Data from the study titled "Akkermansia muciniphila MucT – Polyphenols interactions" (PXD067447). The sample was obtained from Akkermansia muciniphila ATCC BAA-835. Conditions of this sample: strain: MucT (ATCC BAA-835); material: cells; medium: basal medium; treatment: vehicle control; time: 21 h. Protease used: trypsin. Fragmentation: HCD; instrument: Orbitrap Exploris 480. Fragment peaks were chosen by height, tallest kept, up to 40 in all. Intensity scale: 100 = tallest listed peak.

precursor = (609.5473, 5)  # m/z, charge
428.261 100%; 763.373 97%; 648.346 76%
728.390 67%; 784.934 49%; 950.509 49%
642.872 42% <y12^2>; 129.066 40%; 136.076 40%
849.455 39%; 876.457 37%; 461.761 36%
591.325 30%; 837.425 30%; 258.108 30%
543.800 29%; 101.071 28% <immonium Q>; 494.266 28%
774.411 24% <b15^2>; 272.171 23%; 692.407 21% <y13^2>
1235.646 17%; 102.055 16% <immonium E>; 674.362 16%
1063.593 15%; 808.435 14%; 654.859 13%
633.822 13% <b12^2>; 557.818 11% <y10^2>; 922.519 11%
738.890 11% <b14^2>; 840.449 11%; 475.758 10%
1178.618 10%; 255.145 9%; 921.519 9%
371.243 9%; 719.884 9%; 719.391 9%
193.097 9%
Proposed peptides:
1. MAHGIVARFPGEPLAIVGLLSQGDVIARR, 60%
Observed mass: 3042.700 Da
Likely co-fragmented peptide: GAELFRYLLDGYGVPR (3+), giving 129.066 b2; 258.108 b3; 272.171 y2; 428.261 y4; 591.325 y5; 648.346 y6; 674.362 b6; 763.373 y7; 837.425 b7; 876.457 y8; 950.509 b8; 1063.593 b9; 1178.618 b10; 1235.646 b11